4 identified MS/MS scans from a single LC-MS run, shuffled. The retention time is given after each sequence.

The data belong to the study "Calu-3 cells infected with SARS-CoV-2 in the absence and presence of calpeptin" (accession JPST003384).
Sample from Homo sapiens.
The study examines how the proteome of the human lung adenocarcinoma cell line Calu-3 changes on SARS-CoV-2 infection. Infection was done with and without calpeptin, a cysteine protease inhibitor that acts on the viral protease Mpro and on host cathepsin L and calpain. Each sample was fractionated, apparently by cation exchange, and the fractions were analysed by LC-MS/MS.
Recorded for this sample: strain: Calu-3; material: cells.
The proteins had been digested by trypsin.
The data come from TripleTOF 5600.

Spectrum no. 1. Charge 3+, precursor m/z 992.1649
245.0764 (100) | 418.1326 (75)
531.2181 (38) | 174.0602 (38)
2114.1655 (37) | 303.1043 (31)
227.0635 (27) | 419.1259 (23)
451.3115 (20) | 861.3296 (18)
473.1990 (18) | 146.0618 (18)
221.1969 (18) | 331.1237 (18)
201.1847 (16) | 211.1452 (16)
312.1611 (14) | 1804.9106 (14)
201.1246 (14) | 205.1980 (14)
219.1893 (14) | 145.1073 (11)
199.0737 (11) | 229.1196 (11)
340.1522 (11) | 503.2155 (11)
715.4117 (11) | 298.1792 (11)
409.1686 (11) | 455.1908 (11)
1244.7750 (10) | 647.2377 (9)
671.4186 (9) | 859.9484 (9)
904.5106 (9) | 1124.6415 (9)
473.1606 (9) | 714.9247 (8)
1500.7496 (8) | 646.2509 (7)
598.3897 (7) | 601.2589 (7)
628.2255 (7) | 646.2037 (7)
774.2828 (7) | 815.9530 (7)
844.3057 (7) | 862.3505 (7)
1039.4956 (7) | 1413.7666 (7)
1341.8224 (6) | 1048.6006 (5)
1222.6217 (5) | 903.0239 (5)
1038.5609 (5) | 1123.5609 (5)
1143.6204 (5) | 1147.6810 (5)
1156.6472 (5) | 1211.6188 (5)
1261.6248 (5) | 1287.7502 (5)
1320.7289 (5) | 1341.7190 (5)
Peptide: (ac)-MEDLDQSPLVSSSDSPPRPQPAFK(itraq8) (very strong, 99%)
Interpreted peaks: 146.0618 a1, 174.0602 b1, 298.1792 int SPL, 303.1043 b2, 418.1326 b3, 451.3115 y1, 531.2181 b4, 598.3897 y2, 628.2255 b5-18, 646.2509 b5, 671.4186 y9^2, 714.9247 y10^2, 774.2828 b6, 815.9530 y12^2, 844.3057 b7-17, 861.3296 b7, 1048.6006 y17-18^2, 1147.6810 y7, 1222.6217 y20^2, 1341.8224 y9, 2114.1655 y17
Recorded at 52.7 min

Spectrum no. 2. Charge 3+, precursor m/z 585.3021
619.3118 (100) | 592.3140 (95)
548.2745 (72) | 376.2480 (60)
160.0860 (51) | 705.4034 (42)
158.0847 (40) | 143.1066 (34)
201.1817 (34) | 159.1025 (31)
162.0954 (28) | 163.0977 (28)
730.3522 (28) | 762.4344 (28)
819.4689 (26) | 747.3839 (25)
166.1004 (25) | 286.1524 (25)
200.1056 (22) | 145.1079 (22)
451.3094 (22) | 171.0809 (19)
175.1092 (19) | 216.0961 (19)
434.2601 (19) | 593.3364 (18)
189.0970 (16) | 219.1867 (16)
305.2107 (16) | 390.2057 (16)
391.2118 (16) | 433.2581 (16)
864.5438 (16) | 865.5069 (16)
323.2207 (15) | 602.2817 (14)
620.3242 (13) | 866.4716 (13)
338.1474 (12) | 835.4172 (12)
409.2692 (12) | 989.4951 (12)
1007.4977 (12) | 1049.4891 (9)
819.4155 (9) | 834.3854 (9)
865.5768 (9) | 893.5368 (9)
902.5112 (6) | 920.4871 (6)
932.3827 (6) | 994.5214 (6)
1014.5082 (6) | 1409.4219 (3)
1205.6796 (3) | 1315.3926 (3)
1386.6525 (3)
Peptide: (itraq8)-ATDLGGTSQAGTSQR (very strong, 99%)
Interpreted peaks: 216.0961 int SQ, 286.1524 y2-17, 305.2107 whole tag, 376.2480 b1, 390.2057 y3, 548.2745 y5, 592.3140 b3, 602.2817 y6-17, 619.3118 y6, 705.4034 b4, 730.3522 y7-17, 762.4344 b5, 920.4871 b7, 1049.4891 y11
Recorded at 28.5 min

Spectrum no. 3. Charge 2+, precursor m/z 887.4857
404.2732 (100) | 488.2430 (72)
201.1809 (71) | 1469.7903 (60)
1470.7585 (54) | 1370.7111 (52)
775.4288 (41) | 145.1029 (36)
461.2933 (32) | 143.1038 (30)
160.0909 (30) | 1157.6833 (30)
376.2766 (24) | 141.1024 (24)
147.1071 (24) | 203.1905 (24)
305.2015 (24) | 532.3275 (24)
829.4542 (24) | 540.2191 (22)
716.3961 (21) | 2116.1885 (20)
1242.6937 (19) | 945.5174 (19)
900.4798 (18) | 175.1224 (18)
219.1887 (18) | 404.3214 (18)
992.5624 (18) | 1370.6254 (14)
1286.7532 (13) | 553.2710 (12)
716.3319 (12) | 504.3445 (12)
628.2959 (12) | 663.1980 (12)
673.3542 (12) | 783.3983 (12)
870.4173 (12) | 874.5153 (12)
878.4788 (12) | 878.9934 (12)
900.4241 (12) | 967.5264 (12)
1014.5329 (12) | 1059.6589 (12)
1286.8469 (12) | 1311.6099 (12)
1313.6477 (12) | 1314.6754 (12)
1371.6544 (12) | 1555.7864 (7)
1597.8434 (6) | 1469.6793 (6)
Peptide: (itraq8)-VGAENVAIVEPSER (very strong, 99%)
Interpreted peaks: 175.1224 y1, 404.2732 b1, 461.2933 b2, 488.2430 y4, 504.3445 a3, 775.4288 b5, 829.4542 y7, 878.4788 p-18^2, 900.4798 y8, 945.5174 b7, 1157.6833 b9, 1313.6477 y12, 1370.7111 y13
Recorded at 40.5 min

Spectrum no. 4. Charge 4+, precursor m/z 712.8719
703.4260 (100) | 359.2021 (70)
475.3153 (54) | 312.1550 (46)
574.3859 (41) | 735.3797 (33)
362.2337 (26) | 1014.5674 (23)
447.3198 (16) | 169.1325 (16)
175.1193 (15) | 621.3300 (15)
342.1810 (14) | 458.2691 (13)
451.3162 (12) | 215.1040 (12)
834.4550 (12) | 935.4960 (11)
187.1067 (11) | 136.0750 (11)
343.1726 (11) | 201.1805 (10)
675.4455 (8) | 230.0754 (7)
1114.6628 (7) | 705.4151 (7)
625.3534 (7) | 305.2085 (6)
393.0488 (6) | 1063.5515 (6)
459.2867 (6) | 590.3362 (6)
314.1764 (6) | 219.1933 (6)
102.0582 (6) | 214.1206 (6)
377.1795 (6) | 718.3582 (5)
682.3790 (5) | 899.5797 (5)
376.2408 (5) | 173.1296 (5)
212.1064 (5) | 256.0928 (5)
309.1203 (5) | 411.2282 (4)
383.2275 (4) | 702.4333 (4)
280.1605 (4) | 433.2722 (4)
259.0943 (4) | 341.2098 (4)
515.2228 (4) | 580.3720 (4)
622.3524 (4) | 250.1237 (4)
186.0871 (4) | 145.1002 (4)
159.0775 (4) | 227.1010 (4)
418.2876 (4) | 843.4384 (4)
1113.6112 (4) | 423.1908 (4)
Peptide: (itraq8)-GLVEPVDVVDNADGTQTVNYVPSR (very strong, 99%)
Interpreted peaks: 136.0750 immonium Y, 159.0775 int GT, 175.1193 y1, 186.0871 int NA, 187.1067 int VD-28, 215.1040 int VD, 227.1010 int EP, 230.0754 int DN, 312.1550 int PVD, 342.1810 y3-17, 359.2021 y3, 362.2337 b1, 377.1795 int VNY, 447.3198 a2, 458.2691 y4, 475.3153 b2, 574.3859 b3, 621.3300 y5, 703.4260 b4, 718.3582 y6-17, 735.3797 y6, 834.4550 y7, 935.4960 y8, 1014.5674 b7, 1063.5515 y9
Recorded at 50.9 min